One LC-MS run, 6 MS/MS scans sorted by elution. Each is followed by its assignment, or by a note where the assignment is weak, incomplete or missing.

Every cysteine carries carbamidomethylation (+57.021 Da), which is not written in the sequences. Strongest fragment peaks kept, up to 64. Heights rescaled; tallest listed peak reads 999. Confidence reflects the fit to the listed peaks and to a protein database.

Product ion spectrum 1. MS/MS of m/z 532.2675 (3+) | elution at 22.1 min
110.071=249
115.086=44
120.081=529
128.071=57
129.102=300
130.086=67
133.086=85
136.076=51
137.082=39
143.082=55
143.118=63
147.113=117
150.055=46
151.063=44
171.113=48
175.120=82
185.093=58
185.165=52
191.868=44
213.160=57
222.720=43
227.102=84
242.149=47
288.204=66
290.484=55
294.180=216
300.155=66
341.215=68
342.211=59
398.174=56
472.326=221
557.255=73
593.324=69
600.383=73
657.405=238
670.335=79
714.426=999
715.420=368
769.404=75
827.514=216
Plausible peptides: not identified

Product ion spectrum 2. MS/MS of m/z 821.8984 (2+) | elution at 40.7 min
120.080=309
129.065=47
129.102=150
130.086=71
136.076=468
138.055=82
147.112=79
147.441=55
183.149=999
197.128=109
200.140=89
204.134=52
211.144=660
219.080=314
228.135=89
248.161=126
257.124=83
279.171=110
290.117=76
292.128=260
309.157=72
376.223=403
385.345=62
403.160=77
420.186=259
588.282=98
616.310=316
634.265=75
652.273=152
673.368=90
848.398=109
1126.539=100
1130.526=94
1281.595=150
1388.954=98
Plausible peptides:
1. AM(+15.99)ASQFPVYQQPIF (0.80)
2. none of these (0.20)
Annotated peaks: 120.080: immonium F, 136.076: immonium Y, 219.080: b2+, 279.171: y2+, 290.117: b3+, 376.223: y3+, 420.186: int(YQQ), 588.282: b6-CH4SO+, 616.310: int(PVYQQ), 634.265: b6-H2O+, 652.273: b6+, 848.398: b8+

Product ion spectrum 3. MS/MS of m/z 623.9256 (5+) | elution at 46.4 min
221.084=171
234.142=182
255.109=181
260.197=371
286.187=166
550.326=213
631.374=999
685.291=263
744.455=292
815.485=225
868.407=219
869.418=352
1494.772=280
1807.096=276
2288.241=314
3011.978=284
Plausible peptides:
1. SNEHDTHVAYISHLPHVLSYALANSVLK (0.60)
2. none of these (0.40)
Annotated peaks: 260.197: y2+, 631.374: y6+, 744.455: y7+, 815.485: y8+

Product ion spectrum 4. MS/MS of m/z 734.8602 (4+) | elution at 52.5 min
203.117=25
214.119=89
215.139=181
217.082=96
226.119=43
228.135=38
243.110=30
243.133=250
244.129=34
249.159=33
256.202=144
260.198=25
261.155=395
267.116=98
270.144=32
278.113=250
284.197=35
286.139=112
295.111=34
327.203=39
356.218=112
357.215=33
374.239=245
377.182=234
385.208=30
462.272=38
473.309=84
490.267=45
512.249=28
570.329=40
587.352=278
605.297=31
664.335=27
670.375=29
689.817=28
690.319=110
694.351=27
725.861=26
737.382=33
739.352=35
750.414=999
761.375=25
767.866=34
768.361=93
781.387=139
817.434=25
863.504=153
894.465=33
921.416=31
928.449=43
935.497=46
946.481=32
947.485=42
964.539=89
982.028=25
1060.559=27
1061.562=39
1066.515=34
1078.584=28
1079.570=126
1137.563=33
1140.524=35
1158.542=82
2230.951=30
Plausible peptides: no confident match

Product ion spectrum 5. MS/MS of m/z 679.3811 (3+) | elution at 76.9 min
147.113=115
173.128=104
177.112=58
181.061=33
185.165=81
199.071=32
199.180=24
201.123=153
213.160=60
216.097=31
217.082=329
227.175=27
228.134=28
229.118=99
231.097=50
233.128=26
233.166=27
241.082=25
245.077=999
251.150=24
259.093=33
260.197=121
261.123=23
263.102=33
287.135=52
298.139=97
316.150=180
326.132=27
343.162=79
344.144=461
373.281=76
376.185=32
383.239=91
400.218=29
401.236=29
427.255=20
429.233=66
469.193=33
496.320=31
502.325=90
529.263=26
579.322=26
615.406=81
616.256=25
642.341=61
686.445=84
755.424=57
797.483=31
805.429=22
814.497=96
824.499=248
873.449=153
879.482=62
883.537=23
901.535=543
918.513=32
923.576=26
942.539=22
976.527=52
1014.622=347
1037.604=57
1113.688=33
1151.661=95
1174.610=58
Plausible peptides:
1. ISDILNDINNVSLQLHVK as its M+1 isotope (0.90)
Annotated peaks: 147.113: y1+, 173.128: a2+, 201.123: b2+, 298.139: b3-H2O+, 316.150: b3+, 343.162: int(LND), 383.239: y3+, 401.236: a4+, 429.233: b4+, 496.320: y4+, 824.499: y7+, 923.576: y8+, 1037.604: y9+, 1151.661: y10+

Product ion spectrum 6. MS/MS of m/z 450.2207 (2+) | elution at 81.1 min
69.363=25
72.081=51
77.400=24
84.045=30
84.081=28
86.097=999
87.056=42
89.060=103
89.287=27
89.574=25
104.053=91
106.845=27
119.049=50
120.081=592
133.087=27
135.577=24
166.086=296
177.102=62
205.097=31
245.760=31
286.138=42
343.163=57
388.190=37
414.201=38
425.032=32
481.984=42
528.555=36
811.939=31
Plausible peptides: unknown

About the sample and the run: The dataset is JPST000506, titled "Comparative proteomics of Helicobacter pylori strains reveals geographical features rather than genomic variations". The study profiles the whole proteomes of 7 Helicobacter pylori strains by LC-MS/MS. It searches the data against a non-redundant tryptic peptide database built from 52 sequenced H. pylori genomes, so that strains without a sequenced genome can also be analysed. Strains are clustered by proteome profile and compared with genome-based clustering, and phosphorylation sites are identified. Experimental condition: organism: Helicobacter pylori. The enzyme used for digestion was trypsin.